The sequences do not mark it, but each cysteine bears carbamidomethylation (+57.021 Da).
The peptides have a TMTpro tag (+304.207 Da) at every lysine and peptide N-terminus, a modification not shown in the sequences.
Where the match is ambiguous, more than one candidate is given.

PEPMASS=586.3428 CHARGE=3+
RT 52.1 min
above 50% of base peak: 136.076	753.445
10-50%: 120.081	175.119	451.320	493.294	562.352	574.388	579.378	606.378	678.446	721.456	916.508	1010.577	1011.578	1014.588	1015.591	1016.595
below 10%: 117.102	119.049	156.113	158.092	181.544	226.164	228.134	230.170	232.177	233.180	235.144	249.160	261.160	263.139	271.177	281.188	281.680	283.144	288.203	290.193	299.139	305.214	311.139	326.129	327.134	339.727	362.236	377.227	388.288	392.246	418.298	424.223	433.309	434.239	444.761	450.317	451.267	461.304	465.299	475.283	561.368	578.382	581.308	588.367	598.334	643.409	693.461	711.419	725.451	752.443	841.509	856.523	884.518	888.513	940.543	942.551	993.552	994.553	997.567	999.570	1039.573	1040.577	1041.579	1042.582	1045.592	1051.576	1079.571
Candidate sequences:
* STIFYYVQK: 99%
Molecular formula: C72[13C]14H131N13[15N]4O21; Bond coverage: 8 of 8; Protein: E3 ubiquitin-protein ligase HECTD1 (Hectd1, Q69ZR2); Position in protein: 1846-1854; Neutral mass: 1756.007 Da
Peaks accounted for: 120.081 -> immonium F, 136.076 -> immonium Y, 226.164 -> y1++, 228.134 -> int. VQ, 235.144 -> int. YV-CO, 261.160 -> int. IF, 263.139 -> int. YV, 281.680 -> y2-NH3++, 283.144 -> int. FY-CO, 290.193 -> y2++, 299.139 -> int. YY-CO, 305.214 -> cleaved tag, 311.139 -> int. FY, 327.134 -> int. YY, 339.727 -> y3++, 392.246 -> b1, 424.223 -> int. IFY, 433.309 -> y1-H2O, 451.320 -> y1, 465.299 -> a2, 475.283 -> b2-H2O, 493.294 -> b2, 561.368 -> y2-H2O, 562.352 -> y2-NH3, 578.382 -> a3, 579.378 -> y2, 588.367 -> b3-H2O, 606.378 -> b3, 678.446 -> y3, 725.451 -> a4, 753.445 -> b4, 841.509 -> y4, 888.513 -> a5, 916.508 -> b5, 1051.576 -> a6, 1079.571 -> b6
Likely co-fragmented peptide: GVIFYLR/2 at m/z 586.36, with 175.119 -> y1, 288.203 -> y2, 451.267 -> y3, 461.304 -> b2, 574.388 -> b3, 598.334 -> y4, 711.419 -> y5, 721.456 -> b4, 884.518 -> b5

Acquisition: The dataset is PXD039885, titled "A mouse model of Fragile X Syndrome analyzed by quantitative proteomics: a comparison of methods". Organism(s): Mus musculus. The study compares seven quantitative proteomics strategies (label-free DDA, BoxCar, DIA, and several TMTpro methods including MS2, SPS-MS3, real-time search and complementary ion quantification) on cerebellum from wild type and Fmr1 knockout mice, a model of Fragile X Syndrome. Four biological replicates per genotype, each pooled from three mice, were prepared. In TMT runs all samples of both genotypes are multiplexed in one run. Cryopulverized cerebellum lysed by sonication, DTT/CAA, SP3 cleanup and on-bead Trypsin/LysC digestion; TMTpro labeling and high pH reverse phase fractionation; EASY-nLC 1200, 50 cm EASY-Spray column, Orbitrap Eclipse with MS2, SPS-MS3 or RTS-MS3 acquisition. Conditions of this sample: material: cerebellum; tmt mix: wild type and Fmr1 knockout. Proteins were subjected to digestion with trypsin. Acquisition details: instrument Orbitrap Eclipse, fragmentation HCD.